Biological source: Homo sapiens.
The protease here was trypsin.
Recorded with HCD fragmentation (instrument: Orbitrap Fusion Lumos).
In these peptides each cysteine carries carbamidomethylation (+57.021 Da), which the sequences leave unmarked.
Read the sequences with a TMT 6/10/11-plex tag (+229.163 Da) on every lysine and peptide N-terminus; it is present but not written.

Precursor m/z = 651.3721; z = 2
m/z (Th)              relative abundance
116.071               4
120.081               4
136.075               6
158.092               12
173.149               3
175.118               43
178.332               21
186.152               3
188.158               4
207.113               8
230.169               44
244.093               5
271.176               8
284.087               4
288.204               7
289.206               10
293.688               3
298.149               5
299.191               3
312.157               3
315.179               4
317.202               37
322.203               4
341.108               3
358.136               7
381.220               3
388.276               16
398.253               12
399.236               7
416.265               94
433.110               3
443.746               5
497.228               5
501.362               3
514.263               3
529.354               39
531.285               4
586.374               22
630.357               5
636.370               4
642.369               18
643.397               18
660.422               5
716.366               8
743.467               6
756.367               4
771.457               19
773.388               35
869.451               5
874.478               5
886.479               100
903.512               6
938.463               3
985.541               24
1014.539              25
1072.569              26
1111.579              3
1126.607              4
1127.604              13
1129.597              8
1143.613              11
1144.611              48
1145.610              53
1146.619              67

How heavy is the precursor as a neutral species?
From (m/z − 1.00728) × 2 we get 1300.730 Da.

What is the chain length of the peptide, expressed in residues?
A total of 10 residues.

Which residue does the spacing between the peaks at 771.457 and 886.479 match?
The residue mass of aspartate (D) is 115.027, which matches the gap of 115.022.

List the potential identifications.
SVLGGQDQLR (0.99)

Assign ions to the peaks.
175.118 = y1 | 288.204 = y2 | 531.285 = y4 | 716.366 = y6 | 773.388 = y7 | 443.746 = y8^2+ | 985.541 = y9 | 317.202 = b1 | 416.265 = b2 | 529.354 = b3 | 586.374 = b4 | 643.397 = b5 | 771.457 = b6 | 886.479 = b7 | 1014.539 = b8 | 158.092 = y1-NH3 | 271.176 = y2-NH3 | 399.236 = y3-NH3 | 514.263 = y4-NH3 | 756.367 = y7-NH3 | 398.253 = b2-H2O | 869.451 = b7-NH3 | 289.206 = a1 | 388.276 = a2 | 501.362 = a3 | 642.369 = p-H2O^2+ | 244.093 = internal QD | 358.136 = internal GGQD | 230.169 = intact tag

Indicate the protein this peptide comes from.
WD repeat-containing protein 18 (WDR18, Q9BV38), residues 390 to 399.